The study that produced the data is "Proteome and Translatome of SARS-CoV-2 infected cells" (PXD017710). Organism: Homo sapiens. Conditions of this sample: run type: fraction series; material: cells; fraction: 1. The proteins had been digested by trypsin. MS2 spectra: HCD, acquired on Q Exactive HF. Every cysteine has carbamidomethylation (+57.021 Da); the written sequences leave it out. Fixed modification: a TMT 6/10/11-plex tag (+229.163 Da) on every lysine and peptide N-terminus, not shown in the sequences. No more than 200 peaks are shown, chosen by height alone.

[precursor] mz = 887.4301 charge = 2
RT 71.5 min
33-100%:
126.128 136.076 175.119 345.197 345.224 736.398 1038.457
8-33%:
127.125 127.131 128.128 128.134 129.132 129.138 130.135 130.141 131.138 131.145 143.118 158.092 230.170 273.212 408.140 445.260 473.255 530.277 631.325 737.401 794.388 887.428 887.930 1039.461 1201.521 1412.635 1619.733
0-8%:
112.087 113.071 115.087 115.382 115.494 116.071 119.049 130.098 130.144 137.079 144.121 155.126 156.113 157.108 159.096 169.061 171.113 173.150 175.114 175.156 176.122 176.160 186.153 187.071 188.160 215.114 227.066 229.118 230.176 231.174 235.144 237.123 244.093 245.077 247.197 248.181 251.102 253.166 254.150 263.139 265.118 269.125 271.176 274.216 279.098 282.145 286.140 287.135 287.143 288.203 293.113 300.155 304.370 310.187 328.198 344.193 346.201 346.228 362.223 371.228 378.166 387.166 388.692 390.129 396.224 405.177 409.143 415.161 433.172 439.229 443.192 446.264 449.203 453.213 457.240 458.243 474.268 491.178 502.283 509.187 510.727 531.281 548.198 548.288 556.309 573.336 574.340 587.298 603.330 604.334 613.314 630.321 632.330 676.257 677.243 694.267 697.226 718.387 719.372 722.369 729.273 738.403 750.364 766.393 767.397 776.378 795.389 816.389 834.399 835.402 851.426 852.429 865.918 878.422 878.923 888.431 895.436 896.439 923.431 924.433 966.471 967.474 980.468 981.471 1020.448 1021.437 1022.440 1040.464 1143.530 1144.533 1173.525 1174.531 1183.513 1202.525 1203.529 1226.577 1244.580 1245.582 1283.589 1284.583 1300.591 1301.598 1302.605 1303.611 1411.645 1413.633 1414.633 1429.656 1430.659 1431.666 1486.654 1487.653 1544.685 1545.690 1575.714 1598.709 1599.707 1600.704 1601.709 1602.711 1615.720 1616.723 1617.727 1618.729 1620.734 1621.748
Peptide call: DQGTYEDYVEGLR [0.99]
PTMs: only the fixed ones | Molecular formula: C74[13C]4H117N18[15N]O28 | Error: +2.1 ppm | Explained intensity: 85% | Protein: Myosin light polypeptide 6 (MYL6, P60660) | Position in protein: 82-94 | Protein's organism: Homo sapiens
Assigned peaks: 175.119: y(1), 288.203: y(2), 345.224: y(3), 474.268: y(4), 573.336: y(5), 736.398: y(6), 851.426: y(7), 980.468: y(8), 1143.530: y(9), 1244.580: y(10), 1301.598: y(11), 345.197: b(1), 473.255: b(2), 530.277: b(3), 631.325: b(4), 794.388: b(5), 923.431: b(6), 1038.457: b(7), 1201.521: b(8), 1300.591: b(9), 1486.654: b(11), 157.108: y(1)-H2O, 158.092: y(1)-NH3, 271.176: y(2)-NH3, 328.198: y(3)-NH3, 457.240: y(4)-NH3, 556.309: y(5)-NH3, 718.387: y(6)-H2O, 719.372: y(6)-NH3, 834.399: y(7)-NH3, 1226.577: y(10)-H2O, 1283.589: y(11)-H2O, 1412.635: y(12)-NH3, 613.314: b(4)-H2O, 776.378: b(5)-H2O, 1020.448: b(7)-H2O, 1021.437: b(7)-NH3, 1183.513: b(8)-H2O, 445.260: a(2), 502.283: a(3), 603.330: a(4), 766.393: a(5), 895.436: a(6), 1173.525: a(8), 878.422: p-H2O^2, 887.428: p^2, 143.118: internal GL-CO, 169.061: internal EG-H2O, 171.113: internal GL, 187.071: internal EG, 227.066: internal ED-H2O, 229.118: internal VE, 235.144: internal YV-CO, 237.123: internal TY-CO, 245.077: internal ED, 251.102: internal DY-CO, 263.139: internal YV, 265.118: internal TY, 269.125: internal QGT-H2O, 279.098: internal DY, 282.145: internal EGL-H2O, 286.140: internal VEG, 287.135: internal QGT, 293.113: internal YE, 300.155: internal EGL, 378.166: internal DYV, 390.129: internal YED-H2O, 408.140: internal YED, 449.203: internal YVEG, 509.187: internal TYED, 112.087: imm. R-NH3, 136.076: imm. Y, 230.170: intact tag, 126.128: reporter, 127.125: reporter, 127.131: reporter, 128.128: reporter, 128.134: reporter, 129.132: reporter, 129.138: reporter, 130.135: reporter, 130.141: reporter, 130.144: reporter, 131.138: reporter, 131.145: reporter, 137.079: imm. Y M+1, 144.121: internal GL-CO M+1, 159.096: y(1)-NH3 M+1, 176.122: y(1) M+1, 231.174: intact tag M+1, 287.143: internal VEG M+1, 346.201: b(1) M+1, 346.228: y(3) M+1, 409.143: internal YED M+1, 446.264: a(2) M+1, 458.243: y(4)-NH3 M+1, 531.281: b(3) M+1, 574.340: y(5) M+1, 604.334: a(4) M+1, 632.330: b(4) M+1, 737.401: y(6) M+1, 738.403: y(6) M+2, 767.397: a(5) M+1, 795.389: b(5) M+1, 835.402: y(7)-NH3 M+1, 852.429: y(7) M+1, 887.930: p^2 M+1, 888.431: p^2 M+2, 896.439: a(6) M+1, 924.433: b(6) M+1, 981.471: y(8) M+1, 1022.440: b(7)-NH3 M+1, 1039.461: b(7) M+1, 1040.464: b(7) M+2, 1144.533: y(9) M+1, 1174.531: a(8) M+1, 1202.525: b(8) M+1, 1203.529: b(8) M+2, 1245.582: y(10) M+1, 1284.583: y(11)-H2O M+1, 1302.605: y(11) M+1, 1303.611: y(11) M+2, 1413.633: y(12)-NH3 M+1, 1414.633: y(12)-NH3 M+2, 1487.653: b(11) M+1